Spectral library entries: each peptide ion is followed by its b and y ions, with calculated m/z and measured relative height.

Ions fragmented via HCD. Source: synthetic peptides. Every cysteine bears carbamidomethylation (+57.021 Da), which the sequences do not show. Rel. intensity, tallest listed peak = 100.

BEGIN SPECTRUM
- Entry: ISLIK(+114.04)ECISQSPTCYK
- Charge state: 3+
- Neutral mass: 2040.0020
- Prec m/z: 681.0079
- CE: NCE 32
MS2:
147.11=40 y1
201.12=75 b2
310.18=16 y2
314.21=17 b3
334.66=13 y5++
470.21=18 y3
668.31=93 y5
755.34=100 y6
807.87=38 y12++
864.41=26 y13++
883.40=24 y7
958.50=19 b7
964.47=12 y15++
970.43=78 y8
1083.51=22 y9
1243.54=37 y10
1372.59=29 y11
END SPECTRUM

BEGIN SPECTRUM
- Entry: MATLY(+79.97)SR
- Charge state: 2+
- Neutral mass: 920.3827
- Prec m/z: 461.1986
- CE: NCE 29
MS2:
175.12=5 y1
203.08=23 b2
262.15=6 y2
304.13=8 b3
309.64=4 y4++
360.16=8 y5++
505.18=48 y3
618.26=36 y4
719.31=100 y5
790.35=46 y6
END SPECTRUM

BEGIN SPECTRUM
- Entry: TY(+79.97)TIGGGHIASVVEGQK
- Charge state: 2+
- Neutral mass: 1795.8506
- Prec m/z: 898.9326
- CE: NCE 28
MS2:
147.11=28 y1
332.19=52 y3
345.08=23 b2
446.13=68 b3
461.24=44 y4
560.30=26 y5
619.83=54 y13++
676.37=41 y14++
726.89=67 y15++
746.40=24 y7
817.44=64 y8
930.53=15 y9
980.42=18 b9
1051.46=22 b10
1067.58=24 y10
1181.63=20 y12
1237.56=19 b12
1238.65=100 y13
1336.63=16 b13
END SPECTRUM

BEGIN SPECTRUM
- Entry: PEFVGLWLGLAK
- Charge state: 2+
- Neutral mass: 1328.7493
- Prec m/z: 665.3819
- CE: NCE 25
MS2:
147.11=5 y1
218.15=11 y2
227.10=85 b2
331.23=4 y3
374.17=63 b3
388.26=17 y4
473.24=40 b4
501.34=12 y5
530.26=7 b5
552.33=4 y10++
616.86=2 y11++
643.34=17 b6
687.42=33 y6
800.50=14 y7
829.42=6 b7
857.52=100 y8
942.51=6 b8
956.59=40 y9
999.53=4 b9
1103.66=77 y10
1112.61=5 b10
1183.65=3 b11
1232.70=15 y11
END SPECTRUM

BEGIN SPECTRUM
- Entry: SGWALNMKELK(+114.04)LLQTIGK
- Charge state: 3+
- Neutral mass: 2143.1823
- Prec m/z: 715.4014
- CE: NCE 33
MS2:
145.06=11 b2
147.11=14 y1
204.13=58 y2
317.22=27 y3
331.14=100 b3
402.18=61 b4
418.27=39 y4
507.82=8 y8++
546.32=34 y5
564.36=5 y9++
628.88=1 y10++
629.30=2 b6
659.41=51 y6
686.86=3 b11++
692.93=28 y11++
758.45=26 y12++
760.34=4 b7
772.49=52 y7
815.47=55 y13++
872.01=74 y14++
888.44=3 b8
907.53=91 y15++
1000.57=7 y16++
1014.63=22 y8
1017.48=9 b9
1029.08=4 y17++
1127.71=14 y9
1130.57=8 b10
1256.76=24 y10
1384.85=8 y11
1515.89=2 y12
END SPECTRUM